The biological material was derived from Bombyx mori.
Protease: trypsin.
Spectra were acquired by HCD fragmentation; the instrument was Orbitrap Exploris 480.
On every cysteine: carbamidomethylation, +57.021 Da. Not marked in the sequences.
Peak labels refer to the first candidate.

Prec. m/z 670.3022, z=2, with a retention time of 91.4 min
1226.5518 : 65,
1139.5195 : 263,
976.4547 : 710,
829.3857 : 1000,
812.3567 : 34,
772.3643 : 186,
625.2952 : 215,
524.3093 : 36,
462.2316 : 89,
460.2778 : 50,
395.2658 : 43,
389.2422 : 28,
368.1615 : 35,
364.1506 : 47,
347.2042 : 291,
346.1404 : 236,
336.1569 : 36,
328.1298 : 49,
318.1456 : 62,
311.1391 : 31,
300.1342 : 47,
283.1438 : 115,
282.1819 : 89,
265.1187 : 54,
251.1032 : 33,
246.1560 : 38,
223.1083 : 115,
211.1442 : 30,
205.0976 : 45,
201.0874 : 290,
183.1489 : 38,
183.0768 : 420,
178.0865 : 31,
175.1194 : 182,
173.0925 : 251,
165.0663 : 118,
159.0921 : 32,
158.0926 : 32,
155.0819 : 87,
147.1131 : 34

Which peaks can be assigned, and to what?
175.12 y1, 246.16 y2, 347.20 y3, 462.23 y4, 625.30 y5, 772.36 y6, 829.39 y7, 976.45 y8, 1139.52 y9, 1226.55 y10, 201.09 b2, 364.15 b3, 158.09 y1-17, 812.36 y7-17, 183.08 b2-18, 346.14 b3-18, 173.09 a2, 336.16 a3, 205.10 int(FG), 223.11 int(SY-28), 251.10 int(SY), 283.14 int(YF-28), 311.14 int(YF), 368.16 int(YFG)

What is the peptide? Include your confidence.
(+42.01)-ASYFGFYDTAR, high, 90%

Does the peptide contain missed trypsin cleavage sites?
Missed cleavages: none.

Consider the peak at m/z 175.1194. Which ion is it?
The ion y1 accounts for m/z 175.1194: the last residue (R), charge 1+.